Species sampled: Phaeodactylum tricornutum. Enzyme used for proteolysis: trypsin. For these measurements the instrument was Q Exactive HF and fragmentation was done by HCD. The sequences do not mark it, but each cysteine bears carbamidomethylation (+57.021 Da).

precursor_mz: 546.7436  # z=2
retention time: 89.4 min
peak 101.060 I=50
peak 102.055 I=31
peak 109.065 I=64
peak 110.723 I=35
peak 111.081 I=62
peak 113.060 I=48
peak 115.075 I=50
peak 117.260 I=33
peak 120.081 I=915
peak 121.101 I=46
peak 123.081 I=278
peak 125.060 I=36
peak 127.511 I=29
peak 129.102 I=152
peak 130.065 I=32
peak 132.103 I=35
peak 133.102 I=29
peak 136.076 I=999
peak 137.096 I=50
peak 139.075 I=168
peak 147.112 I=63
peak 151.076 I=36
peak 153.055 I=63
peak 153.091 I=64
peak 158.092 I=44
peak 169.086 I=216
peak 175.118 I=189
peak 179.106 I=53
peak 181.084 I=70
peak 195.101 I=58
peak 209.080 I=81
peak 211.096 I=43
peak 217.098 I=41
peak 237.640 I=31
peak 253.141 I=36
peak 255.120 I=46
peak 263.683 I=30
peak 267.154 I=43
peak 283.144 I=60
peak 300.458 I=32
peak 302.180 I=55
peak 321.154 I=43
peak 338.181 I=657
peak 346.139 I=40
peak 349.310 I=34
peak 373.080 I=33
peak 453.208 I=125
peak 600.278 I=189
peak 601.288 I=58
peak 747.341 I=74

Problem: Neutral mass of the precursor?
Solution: Computed: 1091.473 Da. Method: (m/z − 1.00728) × 2.

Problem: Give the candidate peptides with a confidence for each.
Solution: [Gln->pyro-Glu]-QAYFFDYR
Certainty: confident, 99%
Close rivals: none close

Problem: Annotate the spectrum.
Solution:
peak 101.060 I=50 ?
peak 102.055 I=31 ?
peak 109.065 I=64 ?
peak 110.723 I=35 ?
peak 111.081 I=62 ?
peak 113.060 I=48 ?
peak 115.075 I=50 ?
peak 117.260 I=33 ?
peak 120.081 I=915 imm(F)
peak 121.101 I=46 ?
peak 123.081 I=278 ?
peak 125.060 I=36 ?
peak 127.511 I=29 ?
peak 129.102 I=152 ?
peak 130.065 I=32 ?
peak 132.103 I=35 ?
peak 133.102 I=29 ?
peak 136.076 I=999 imm(Y)
peak 137.096 I=50 ?
peak 139.075 I=168 ?
peak 147.112 I=63 ?
peak 151.076 I=36 ?
peak 153.055 I=63 ?
peak 153.091 I=64 ?
peak 158.092 I=44 y1-NH3
peak 169.086 I=216 ?
peak 175.118 I=189 y1
peak 179.106 I=53 ?
peak 181.084 I=70 ?
peak 195.101 I=58 ?
peak 209.080 I=81 ?
peak 211.096 I=43 ?
peak 217.098 I=41 ?
peak 237.640 I=31 ?
peak 253.141 I=36 ?
peak 255.120 I=46 ?
peak 263.683 I=30 ?
peak 267.154 I=43 ?
peak 283.144 I=60 ?
peak 300.458 I=32 ?
peak 302.180 I=55 ?
peak 321.154 I=43 y2-NH3
peak 338.181 I=657 y2
peak 346.139 I=40 b3
peak 349.310 I=34 ?
peak 373.080 I=33 ?
peak 453.208 I=125 y3
peak 600.278 I=189 y4
peak 601.288 I=58 ?
peak 747.341 I=74 y5

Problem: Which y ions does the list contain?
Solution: y1, y2, y3, y4 and y5.